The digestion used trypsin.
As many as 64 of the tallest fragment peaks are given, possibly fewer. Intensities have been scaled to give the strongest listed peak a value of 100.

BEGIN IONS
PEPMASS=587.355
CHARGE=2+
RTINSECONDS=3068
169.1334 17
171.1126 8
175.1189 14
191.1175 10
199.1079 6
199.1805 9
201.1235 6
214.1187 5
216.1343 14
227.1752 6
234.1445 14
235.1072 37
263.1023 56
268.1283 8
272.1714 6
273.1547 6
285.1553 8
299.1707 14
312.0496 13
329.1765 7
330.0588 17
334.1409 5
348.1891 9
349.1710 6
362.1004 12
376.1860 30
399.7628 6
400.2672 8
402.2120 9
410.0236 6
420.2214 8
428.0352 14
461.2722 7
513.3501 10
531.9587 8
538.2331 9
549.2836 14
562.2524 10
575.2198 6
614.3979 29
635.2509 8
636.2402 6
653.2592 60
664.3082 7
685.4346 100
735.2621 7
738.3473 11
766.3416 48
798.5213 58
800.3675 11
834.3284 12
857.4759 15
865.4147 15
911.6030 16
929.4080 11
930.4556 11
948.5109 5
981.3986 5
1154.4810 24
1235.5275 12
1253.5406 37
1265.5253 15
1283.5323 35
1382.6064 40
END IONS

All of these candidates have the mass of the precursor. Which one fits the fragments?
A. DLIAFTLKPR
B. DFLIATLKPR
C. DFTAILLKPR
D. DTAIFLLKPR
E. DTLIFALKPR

B

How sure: 0.99
Fragment assignments: 685.4346 [y6]; 798.5213 [y7]; 263.1023 [b2]; 235.1072 [a2]; 376.1860 [b3]; 614.3979 [y5]; 911.6030 [y8]; 175.1189 [y1]; 513.3501 [y4]; 348.1891 [a3]; 400.2672 [y3]; 272.1714 [y2]; 399.7628 [y7++]